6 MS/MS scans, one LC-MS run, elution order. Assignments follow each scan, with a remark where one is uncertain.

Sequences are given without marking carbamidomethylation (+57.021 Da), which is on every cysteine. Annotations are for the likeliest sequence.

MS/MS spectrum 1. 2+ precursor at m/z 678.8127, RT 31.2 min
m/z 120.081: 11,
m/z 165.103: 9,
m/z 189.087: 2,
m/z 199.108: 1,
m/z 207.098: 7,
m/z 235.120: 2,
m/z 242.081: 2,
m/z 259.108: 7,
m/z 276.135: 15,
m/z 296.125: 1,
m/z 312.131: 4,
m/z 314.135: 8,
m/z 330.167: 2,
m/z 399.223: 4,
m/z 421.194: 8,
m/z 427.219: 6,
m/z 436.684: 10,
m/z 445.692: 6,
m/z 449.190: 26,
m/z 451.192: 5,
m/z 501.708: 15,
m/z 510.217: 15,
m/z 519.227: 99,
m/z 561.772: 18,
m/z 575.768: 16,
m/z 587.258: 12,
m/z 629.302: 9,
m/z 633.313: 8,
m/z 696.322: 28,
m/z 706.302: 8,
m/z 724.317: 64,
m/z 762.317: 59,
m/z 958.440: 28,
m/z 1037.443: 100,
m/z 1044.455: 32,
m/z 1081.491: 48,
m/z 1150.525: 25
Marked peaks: y2 +TS = 207.098 | y6 = 633.313 | y10 = 1081.491 | b2 +FQ = 276.135 | b5 +SSH = 587.258 | b6 +H = 724.317 | b9 +PTD = 1037.443 | b9++ = 519.227 | b10 +I = 1150.525 | b10++ = 575.768 | y2-H2O = 189.087 | b2-NH3 = 259.108 | b6-H2O = 706.302 | b9-H2O++ = 510.217 | a6 = 696.322 | internal PT = 199.108 | internal HP = 235.120 | internal PTD-H2O = 296.125 | internal SSH = 312.131 | internal PTD = 314.135 | internal TDI = 330.167 | internal PTDI = 427.219 | internal SSHH = 449.190 | internal HPTD = 451.192 | imm F = 120.081
Peptide matches:
1. FQSSHHPTDITS (confidence 85%)
2. anything else (confidence 15%)
Molecular formula: C58H85N17O21
Share of listed intensity explained: 72%
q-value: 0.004

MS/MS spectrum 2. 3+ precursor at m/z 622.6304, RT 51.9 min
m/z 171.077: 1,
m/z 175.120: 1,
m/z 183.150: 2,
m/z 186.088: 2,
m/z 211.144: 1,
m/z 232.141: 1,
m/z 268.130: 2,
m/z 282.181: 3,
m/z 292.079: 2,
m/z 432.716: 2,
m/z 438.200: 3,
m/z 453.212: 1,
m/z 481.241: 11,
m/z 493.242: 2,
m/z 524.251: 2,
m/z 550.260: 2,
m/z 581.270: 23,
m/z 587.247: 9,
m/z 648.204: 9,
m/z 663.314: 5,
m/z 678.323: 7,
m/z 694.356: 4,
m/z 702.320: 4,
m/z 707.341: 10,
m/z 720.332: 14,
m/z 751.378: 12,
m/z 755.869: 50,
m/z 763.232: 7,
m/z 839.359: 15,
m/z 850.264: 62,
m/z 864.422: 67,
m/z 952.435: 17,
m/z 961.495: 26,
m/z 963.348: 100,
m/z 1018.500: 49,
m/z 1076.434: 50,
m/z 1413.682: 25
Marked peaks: y1 +R = 175.120 | y2 +G = 232.141 | y4 +YE = 524.251 | y5 +G = 581.270 | y6 +I = 694.356 | y7 +G = 751.378 | y8 +P(+15.99) = 864.422 | y8++ = 432.716 | y9++ +P = 481.241 | y10 +G = 1018.500 | y14 = 1413.682 | y14++ = 707.341 | y15++ +P = 755.869 | b2 +GQ = 186.088 | b5 +P(+15.99)GP = 453.212 | b8 +P(+15.99)GP = 720.332 | b8-H2O = 702.320 | internal P(+15.99)G = 171.077 | internal P(+15.99)GP = 268.130 | internal P(+15.99)GPP(+15.99)G = 438.200 | internal PP(+15.99)GPQ = 493.242 | internal PP(+15.99)GPQG = 550.260
Peptide matches:
1. GQP(+15.99)GPP(+15.99)GPQGPP(+15.99)GIGYEGR (confidence 60%)
2. GQP(+15.99)GPPGP(+15.99)QGPP(+15.99)GIGYEGR (confidence 10%)
3. anything else (confidence 30%)

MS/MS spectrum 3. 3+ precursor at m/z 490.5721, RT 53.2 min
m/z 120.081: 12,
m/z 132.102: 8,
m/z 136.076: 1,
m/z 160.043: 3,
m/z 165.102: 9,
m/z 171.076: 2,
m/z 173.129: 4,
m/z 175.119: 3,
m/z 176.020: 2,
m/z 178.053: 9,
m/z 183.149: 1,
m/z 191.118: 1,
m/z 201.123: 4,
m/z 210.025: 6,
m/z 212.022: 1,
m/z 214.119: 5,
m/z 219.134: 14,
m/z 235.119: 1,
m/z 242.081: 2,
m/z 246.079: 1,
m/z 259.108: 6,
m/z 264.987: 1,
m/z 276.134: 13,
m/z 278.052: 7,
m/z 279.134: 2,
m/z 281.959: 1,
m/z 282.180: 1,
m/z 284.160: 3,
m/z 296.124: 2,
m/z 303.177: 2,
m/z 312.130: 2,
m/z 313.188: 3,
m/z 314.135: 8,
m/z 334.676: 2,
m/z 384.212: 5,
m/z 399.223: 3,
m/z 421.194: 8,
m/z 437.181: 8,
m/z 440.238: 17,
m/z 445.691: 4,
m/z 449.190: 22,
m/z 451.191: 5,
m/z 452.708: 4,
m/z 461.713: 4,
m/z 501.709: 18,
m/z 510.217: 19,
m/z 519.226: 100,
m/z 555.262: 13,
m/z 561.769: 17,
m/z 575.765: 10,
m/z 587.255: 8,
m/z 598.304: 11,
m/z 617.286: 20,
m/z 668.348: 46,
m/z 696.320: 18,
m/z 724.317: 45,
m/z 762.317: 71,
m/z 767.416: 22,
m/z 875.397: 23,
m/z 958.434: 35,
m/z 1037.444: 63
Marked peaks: y1 +L = 132.102 | y2 +S = 219.134 | b2 +FQ = 276.134 | b5 +SSH = 587.255 | b6 +H = 724.317 | b8++ +PT = 461.713 | b9 +D = 1037.444 | b9++ = 519.226 | b10++ +I = 575.765 | y2-H2O = 201.123 | b2-NH3 = 259.108 | b8-H2O++ = 452.708 | b9-H2O++ = 510.217 | b11-H2O++ = 617.286 | a6 = 696.320 | internal HP = 235.119 | internal PTD-H2O = 296.124 | internal SSH = 312.130 | internal PTD = 314.135 | internal SSHH = 449.190 | internal HPTD = 451.191 | imm F = 120.081
Peptide matches:
1. FQSSHHPTDITSL (confidence 99%)
Molecular formula: C64H96N18O22
Share of listed intensity explained: 51%
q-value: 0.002

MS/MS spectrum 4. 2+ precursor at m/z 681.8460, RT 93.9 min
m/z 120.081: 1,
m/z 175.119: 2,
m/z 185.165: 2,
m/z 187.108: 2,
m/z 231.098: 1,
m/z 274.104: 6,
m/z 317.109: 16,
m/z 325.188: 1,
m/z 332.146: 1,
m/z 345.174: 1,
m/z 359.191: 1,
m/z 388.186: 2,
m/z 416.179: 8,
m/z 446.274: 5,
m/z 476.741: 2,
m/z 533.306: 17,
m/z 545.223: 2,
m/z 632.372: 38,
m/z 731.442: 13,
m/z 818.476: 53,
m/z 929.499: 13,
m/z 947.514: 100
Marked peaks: y1 +R = 175.119 | y4 +GTL = 446.274 | y5 +S = 533.306 | y6 +V = 632.372 | y7 +V = 731.442 | y8 +S = 818.476 | y9 +E = 947.514 | b3 +(+43.01)-SAD = 317.109 | b4 +V = 416.179 | b5 +E = 545.223 | y9-H2O = 929.499 | a4 = 388.186 | internal SV = 187.108 | internal SGTL = 359.191
Peptide matches:
1. (+43.01)-SADVESVVSGTLR (confidence 85%)
2. anything else (confidence 15%)
Molecular formula: C55H95N17O23
Share of listed intensity explained: 95%
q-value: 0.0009

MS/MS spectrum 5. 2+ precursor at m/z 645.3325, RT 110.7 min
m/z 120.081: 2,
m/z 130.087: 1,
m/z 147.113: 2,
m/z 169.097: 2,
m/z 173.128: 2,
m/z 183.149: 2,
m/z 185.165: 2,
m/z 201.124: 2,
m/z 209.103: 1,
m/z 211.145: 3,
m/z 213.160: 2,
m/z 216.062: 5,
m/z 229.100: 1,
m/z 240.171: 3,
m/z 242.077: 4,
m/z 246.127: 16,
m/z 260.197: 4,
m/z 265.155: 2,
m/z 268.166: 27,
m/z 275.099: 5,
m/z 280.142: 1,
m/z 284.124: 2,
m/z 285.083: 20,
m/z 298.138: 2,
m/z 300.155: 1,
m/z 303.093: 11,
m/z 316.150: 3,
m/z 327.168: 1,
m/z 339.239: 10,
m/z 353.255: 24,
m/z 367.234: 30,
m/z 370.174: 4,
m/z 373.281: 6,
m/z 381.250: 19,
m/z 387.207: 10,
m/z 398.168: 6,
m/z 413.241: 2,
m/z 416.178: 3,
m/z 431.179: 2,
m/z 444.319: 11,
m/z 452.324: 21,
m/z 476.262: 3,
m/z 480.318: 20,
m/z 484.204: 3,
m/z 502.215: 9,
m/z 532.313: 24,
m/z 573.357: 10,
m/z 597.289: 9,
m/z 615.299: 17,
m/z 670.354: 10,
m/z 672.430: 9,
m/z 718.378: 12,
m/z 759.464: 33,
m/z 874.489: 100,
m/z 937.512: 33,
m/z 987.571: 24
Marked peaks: y1 +K = 147.113 | y2 +I = 260.197 | y3 +L = 373.281 | y4 +A = 444.319 | y5 +E = 573.357 | y6 +V = 672.430 | y7 +S = 759.464 | y8 +D = 874.489 | y9 +L = 987.571 | b2 +(+43.01)-GD = 216.062 | b3 +S = 303.093 | b4 +L = 416.178 | y1-NH3 = 130.087 | b3-H2O = 285.083 | b4-H2O = 398.168 | a3 = 275.099 | internal SL-CO = 173.128 | internal SL = 201.124 | internal DSL-H2O = 298.138 | internal VEA = 300.155 | internal DSL = 316.150 | internal VEAL = 413.241 | internal DSLD = 431.179
Peptide matches:
1. (+43.01)-GDSLDSVEALIK (confidence 45%)
2. (+43.01)-GDSLDSVEALLK (confidence 45%)
3. anything else (confidence 10%)

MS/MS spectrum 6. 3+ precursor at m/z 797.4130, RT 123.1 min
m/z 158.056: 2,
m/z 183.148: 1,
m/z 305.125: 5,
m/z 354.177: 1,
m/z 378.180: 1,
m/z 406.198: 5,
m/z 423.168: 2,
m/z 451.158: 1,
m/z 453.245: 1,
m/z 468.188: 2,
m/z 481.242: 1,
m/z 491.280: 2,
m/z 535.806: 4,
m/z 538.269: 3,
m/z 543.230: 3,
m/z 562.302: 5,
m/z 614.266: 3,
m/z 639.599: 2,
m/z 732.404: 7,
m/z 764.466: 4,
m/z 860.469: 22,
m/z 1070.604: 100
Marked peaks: y3 +ACK = 378.180 | y5 +AL = 562.302 | y7 +GI = 732.404 | y9 +GA = 860.469 | y11 +PL = 1070.604 | y11++ = 535.806 | b1 +(+43.01)-N = 158.056 | b2 +F = 305.125 | b3 +Y = 468.188 | b3-NH3 = 451.158
Peptide matches:
1. (+43.01)-NFYGGNGIVGAQVPLGAGIALACK (confidence 40%)
2. anything else (confidence 60%)

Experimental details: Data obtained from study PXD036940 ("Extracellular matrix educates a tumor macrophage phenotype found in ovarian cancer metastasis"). The biological source of the sample is Homo sapiens. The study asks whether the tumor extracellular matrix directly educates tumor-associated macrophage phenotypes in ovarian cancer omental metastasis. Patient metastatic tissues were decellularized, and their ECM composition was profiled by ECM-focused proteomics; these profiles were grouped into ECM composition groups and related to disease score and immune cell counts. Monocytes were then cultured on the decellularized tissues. Proteolytic enzyme: trypsin. The measurements were made on Q Exactive.